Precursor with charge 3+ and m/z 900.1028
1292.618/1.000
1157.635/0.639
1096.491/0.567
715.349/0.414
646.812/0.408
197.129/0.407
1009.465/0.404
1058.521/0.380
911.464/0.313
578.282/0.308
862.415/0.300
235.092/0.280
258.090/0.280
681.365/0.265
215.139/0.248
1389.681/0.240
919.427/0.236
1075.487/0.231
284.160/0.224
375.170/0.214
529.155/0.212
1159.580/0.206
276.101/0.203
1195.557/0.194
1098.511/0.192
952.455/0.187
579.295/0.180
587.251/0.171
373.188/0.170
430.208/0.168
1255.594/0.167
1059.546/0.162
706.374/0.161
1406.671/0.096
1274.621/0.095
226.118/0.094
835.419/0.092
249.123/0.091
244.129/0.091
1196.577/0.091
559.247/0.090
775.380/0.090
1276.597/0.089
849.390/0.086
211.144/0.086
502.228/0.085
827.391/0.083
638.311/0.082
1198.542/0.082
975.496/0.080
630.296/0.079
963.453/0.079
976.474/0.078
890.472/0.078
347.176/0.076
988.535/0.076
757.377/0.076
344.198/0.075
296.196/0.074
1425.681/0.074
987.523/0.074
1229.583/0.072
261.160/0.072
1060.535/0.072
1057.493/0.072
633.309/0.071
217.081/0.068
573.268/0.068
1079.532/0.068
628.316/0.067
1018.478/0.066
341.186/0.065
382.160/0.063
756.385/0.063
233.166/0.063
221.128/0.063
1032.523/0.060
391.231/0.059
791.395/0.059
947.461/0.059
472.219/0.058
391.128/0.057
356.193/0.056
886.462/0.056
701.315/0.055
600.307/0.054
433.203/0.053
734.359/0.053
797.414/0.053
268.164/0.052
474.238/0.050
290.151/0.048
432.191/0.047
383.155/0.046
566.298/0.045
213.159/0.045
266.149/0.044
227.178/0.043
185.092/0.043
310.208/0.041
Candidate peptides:
  GSMVGPFQEAAFALPVSGMDKPVFTD, probability 0.99
Modifications: none; Monoisotopic mass: 2697.2819 Da; Mass error: +1.7 ppm; Matched intensity: 42%; Backbone bonds with an ion: 12 of 25; Protein: Peptidyl-prolyl cis-trans isomerase NIMA-interacting 4 (PIN4, Q9Y237); Location: 88-113; Taxon: Homo sapiens; Observed mass: 2697.287 Da
Fragment annotation:
217.081 → y2-H2O
226.118 → internal VSG-H2O
235.092 → y2
244.129 → internal VSG
258.090 → b3-H2O
266.149 → internal PVS-H2O
276.101 → b3
284.160 → internal PVS
290.151 → internal AAF
344.198 → internal PVF
347.176 → a4
373.188 → internal PFQ
375.170 → b4
382.160 → y3
391.128 → internal SGMD
430.208 → internal GPFQ
432.191 → b5
472.219 → internal MDKP
502.228 → internal PFQE
573.268 → internal PFQEA
578.282 → y5
587.251 → internal PVSGMD
646.812 → y12 2+
706.374 → y6
1009.465 → y9
1075.487 → b11
1096.491 → y10
1195.557 → y11
1292.618 → y12
1406.671 → b14

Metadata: Species sampled: Homo sapiens. Conditions of this sample: material: peripheral blood mononuclear cell nuclear extract; treatment: none (nuclear proteome); extract: nuclear extract, FASP digest; method: label-free, SAX fractionation; fraction: SAX pH 3. Which fragmentation method? HCD.